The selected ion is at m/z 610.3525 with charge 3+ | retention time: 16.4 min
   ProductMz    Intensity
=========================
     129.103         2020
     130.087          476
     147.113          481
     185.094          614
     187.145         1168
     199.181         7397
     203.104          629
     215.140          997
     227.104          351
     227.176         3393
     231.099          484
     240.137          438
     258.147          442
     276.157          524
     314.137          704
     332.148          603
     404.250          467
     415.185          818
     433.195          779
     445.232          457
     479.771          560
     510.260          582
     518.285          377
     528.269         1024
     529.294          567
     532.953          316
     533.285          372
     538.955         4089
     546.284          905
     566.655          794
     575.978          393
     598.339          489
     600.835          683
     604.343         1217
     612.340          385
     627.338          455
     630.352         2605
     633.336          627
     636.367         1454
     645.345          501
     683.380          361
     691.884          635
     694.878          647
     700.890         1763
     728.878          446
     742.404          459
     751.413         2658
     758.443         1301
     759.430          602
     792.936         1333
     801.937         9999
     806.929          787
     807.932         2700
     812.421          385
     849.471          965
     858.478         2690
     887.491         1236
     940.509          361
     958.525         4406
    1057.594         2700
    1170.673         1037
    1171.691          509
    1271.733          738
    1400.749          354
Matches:
#1 ILTTETLVAEKPEKEK	99%
PTMs: none; Monoisotopic mass: 1828.0193 Da; Error: +8.9 ppm; Explained intensity: 76%; Bond coverage: 14 of 15; Termini: one end was not made by the enzyme
Fragment annotation: y1-H2O = 129.103, y1-NH3 = 130.087, y1 = 147.113, int. TT-H2O = 185.094, int. LT-CO = 187.145, a2 = 199.181, int. TT = 203.104, int. LT = 215.140, int. PE = 227.104, b2 = 227.176, int. TE = 231.099, y2-H2O = 258.147, y2 = 276.157, int. TTE-H2O = 314.137, int. TTE = 332.148, y3 = 404.250, int. TTET = 433.195, int. LTTE = 445.232, y8^2 = 479.771, y9^2 = 529.294, parent-H2O^3 = 604.343, y5-H2O = 612.340, y5 = 630.352, y11^2 = 636.367, y12-H2O^2 = 691.884, y12^2 = 700.890, y13-H2O^2 = 742.404, y13^2 = 751.413, y6 = 758.443, y14-H2O^2 = 792.936, y14^2 = 801.937, y15-H2O^2 = 849.471, y15^2 = 858.478, y7 = 887.491, y8-H2O = 940.509, y8 = 958.525, y9 = 1057.594, y10 = 1170.673, y11 = 1271.733

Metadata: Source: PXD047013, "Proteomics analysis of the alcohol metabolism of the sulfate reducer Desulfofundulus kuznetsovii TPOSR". Derived from Desulfofundulus sp. TPOSR. Recorded for this sample: strain: TPOSR (DSM 110707); genome: GCF_011393055.1; material: cells; treatment: methanol (20 mM) as electron donor; time: mid-exponential phase. Proteins were proteolysed with trypsin. Fragmentation was carried out by HCD, with Orbitrap Exploris 480 as the instrument.